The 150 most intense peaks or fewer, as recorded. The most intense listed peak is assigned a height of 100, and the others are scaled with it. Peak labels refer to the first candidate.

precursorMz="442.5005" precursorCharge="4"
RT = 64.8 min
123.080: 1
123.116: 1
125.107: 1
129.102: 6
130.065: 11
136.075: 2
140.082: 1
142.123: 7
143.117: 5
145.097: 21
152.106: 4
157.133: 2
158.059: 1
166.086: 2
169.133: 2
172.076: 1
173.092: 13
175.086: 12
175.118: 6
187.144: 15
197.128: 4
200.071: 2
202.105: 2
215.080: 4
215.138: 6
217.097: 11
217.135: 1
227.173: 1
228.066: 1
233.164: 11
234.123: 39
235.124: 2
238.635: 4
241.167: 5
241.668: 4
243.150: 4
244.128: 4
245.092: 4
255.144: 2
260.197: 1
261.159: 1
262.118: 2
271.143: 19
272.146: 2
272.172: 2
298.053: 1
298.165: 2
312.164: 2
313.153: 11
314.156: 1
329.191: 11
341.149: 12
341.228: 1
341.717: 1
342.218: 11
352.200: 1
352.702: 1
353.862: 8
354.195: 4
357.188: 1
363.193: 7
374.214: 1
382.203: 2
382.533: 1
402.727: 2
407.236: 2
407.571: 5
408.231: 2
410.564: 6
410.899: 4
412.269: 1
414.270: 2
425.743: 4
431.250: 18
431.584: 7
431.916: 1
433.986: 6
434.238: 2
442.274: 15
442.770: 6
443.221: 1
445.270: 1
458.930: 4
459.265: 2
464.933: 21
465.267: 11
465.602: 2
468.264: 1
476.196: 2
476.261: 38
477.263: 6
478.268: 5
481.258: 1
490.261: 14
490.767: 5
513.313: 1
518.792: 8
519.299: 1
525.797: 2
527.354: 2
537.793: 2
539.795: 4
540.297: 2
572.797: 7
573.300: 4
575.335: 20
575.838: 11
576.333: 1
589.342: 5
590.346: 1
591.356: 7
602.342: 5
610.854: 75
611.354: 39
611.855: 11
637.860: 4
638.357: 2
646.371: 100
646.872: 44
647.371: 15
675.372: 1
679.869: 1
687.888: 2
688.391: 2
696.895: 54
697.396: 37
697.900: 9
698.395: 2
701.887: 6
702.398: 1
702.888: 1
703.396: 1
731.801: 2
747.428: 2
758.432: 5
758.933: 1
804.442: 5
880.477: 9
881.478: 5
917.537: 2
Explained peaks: 175.118 y1, 272.172 y2, 329.191 y3, 476.261 y4, 238.635 y4++, 589.342 y5, 646.371 y6, 880.477 y8, 518.792 y9++, 575.335 y10++, 610.854 y11++, 407.571 y11+++, 696.895 y13++, 464.933 y13+++, 262.118 b2, 431.250 b12+++, 255.144 y2-NH3, 312.164 y3-NH3, 602.342 y11-NH3++, 687.888 y13-H2O++, 245.092 b2-NH3, 357.188 b3-H2O, 234.123 a2, 145.097 TA-CO internal, 173.092 TA internal, 187.144 LT-CO internal, 197.128 LT-H2O internal, 215.138 LT internal, 233.164 FL-CO internal, 244.128 TAA internal, 261.159 FL internal, 341.228 AIR internal, 412.269 AAIR internal, 235.124 a2 iso1, 431.584 b12+++ iso1, 431.916 b12+++ iso2, 465.267 y13+++ iso1, 465.602 y13+++ iso2, 477.263 y4 iso1, 575.838 y10++ iso1, 590.346 y5 iso1, 611.354 y11++ iso1, 611.855 y11++ iso2, 647.371 y6 iso1, 688.391 y13-H2O++ iso1, 697.396 y13++ iso1, 697.900 y13++ iso2, 881.478 y8 iso1
ID: NFLTAAIRPHGIFGPR
Confidence: confident
Error: -0.6 ppm | Backbone bonds with an ion: 12 of 15 | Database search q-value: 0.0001 | Source protein: Sterol-4-alpha-carboxylate 3-dehydrogenase, decarboxylating (Nsdhl, Q9R1J0) | Location: 181-196 | Species: Mus musculus | Precursor neutral mass: 1765.973 Da | Order not fixed by the main ion series: N1-F2, T4-A5, P9-H10

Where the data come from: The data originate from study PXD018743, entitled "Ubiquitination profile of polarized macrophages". In terms of species, the sample is from Mus musculus. Conditions of this sample: material: macrophages; treatment: lipopolysaccharide; extract: K-ε-GG ubiquitin remnant peptide enrichment. The proteins underwent trypsin digestion. Acquisition: HCD on Q Exactive.